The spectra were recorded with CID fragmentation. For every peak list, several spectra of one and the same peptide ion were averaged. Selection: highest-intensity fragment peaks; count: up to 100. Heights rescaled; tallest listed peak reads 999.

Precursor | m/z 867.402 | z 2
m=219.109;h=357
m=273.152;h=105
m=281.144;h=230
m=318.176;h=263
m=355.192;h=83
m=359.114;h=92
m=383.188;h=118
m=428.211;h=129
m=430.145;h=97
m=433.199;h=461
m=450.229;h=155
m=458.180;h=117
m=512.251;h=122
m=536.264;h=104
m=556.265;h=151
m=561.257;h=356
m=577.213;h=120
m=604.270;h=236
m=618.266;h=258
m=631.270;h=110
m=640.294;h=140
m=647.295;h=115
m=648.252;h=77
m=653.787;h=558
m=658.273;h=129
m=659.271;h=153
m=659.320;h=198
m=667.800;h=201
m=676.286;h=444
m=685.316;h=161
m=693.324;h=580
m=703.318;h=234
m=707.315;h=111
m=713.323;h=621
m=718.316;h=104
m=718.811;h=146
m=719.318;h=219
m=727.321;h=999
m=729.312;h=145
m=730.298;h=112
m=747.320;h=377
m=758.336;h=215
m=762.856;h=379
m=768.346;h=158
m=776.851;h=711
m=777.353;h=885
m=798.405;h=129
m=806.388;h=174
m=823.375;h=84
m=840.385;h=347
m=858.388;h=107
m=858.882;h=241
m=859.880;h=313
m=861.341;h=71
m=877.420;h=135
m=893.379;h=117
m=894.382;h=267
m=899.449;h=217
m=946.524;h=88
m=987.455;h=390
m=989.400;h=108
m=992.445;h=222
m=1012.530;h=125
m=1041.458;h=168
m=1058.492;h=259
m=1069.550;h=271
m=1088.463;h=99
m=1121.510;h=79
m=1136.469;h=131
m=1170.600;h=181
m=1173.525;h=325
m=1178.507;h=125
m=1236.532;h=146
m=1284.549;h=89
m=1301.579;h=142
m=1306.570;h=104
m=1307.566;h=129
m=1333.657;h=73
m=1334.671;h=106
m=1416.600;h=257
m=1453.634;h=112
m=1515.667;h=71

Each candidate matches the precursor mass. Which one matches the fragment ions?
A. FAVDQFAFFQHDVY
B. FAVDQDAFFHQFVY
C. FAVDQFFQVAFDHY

B; FAVDQDAFFHQFVY. Counting the matched b and y ions gives 13 for A, 26 for B and 10 for C.

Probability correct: 99%
Interpreted peaks: b(2) = 219.109; y(2) = 281.144; b(3) = 318.176; internal DQD = 359.114; y(3) = 428.211; internal DQDA = 430.145; b(4) = 433.199; internal VDQD = 458.180; internal HQFV = 512.251; y(4) = 556.265; b(5) = 561.257; b(11)(2+) = 653.787; b(6)-18 = 658.273; b(6) = 676.286; y(5) = 693.324; b(12)-18(2+) = 718.316; b(12)-17(2+) = 718.811; a(7) = 719.318; b(12)(2+) = 727.321; b(7)-18 = 729.312; b(7)-17 = 730.298; b(7) = 747.320; y(12)(2+) = 758.336; b(13)-17(2+) = 768.346; b(13)(2+) = 776.851; b(13)(2+)+i = 777.353; y(6)-17 = 823.375; y(6) = 840.385; precursor-18(2+) = 858.388; precursor-17(2+) = 858.882; b(8) = 894.382; y(7) = 987.455; b(9) = 1041.458; y(8) = 1058.492; y(9) = 1173.525; b(10) = 1178.507; y(10)-17 = 1284.549; y(10) = 1301.579; b(11) = 1306.570; b(11)+i = 1307.566; y(11) = 1416.600; b(12) = 1453.634; y(12) = 1515.667